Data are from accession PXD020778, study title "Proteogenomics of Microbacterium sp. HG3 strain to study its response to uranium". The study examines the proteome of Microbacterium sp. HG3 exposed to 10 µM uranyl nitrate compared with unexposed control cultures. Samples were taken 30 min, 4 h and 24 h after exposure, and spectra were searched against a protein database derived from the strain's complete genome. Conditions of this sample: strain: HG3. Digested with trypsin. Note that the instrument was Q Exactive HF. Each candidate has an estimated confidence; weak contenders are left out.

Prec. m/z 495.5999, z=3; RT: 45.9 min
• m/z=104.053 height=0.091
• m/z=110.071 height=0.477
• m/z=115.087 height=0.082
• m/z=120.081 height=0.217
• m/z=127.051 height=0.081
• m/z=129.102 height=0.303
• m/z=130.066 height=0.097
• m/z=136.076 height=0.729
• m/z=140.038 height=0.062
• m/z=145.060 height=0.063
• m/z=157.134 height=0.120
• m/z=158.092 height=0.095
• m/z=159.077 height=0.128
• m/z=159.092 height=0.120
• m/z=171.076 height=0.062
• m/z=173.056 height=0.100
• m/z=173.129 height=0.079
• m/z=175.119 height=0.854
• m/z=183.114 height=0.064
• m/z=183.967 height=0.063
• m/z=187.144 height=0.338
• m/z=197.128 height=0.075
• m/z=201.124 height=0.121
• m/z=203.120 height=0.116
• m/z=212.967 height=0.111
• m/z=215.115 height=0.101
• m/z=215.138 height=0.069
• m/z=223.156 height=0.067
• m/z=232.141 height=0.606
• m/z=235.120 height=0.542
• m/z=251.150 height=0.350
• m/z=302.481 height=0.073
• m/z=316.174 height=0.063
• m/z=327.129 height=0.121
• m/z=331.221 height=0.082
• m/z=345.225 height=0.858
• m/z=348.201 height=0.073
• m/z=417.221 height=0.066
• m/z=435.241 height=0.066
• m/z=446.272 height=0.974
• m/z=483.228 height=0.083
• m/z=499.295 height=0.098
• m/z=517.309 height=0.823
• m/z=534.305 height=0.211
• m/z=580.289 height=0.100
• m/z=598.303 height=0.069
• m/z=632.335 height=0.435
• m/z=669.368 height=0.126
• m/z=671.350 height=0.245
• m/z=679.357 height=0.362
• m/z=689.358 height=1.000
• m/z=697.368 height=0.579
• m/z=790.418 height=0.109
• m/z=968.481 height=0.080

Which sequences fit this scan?
VPHLSYVGDATIGR
Confidence: 99%

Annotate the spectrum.
110.071	immonium H
136.076	immonium Y
145.060	internal-GD-CO
158.092	y1-NH3
173.056	internal-GD
173.129	internal-LS-CO
175.119	y1
183.114	internal-LS-H2O
187.144	internal-TI-CO
197.128	b2
201.124	internal-LS
215.115	y2-NH3
215.138	internal-TI
223.156	internal-HL-CO
232.141	y2
235.120	internal-PH
251.150	internal-HL
316.174	b3-H2O
345.225	y3
348.201	internal-PHL
446.272	y4
499.295	y5-H2O
517.309	y5
534.305	b5
632.335	y6
669.368	a6
671.350	y7-H2O
679.357	b6-H2O
689.358	y7
697.368	b6
968.481	b9

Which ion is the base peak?
m/z 689.358 is due to y7, that is, the last 7 residues (GDATIGR), charge 1+.

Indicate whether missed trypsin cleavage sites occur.
Missed sites: 0.

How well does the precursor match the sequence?
Taking 495.6001 as the calculated m/z, the error equals -0.3 ppm.

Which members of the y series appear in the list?
y1, y2, y3, y4, y5, y6 and y7.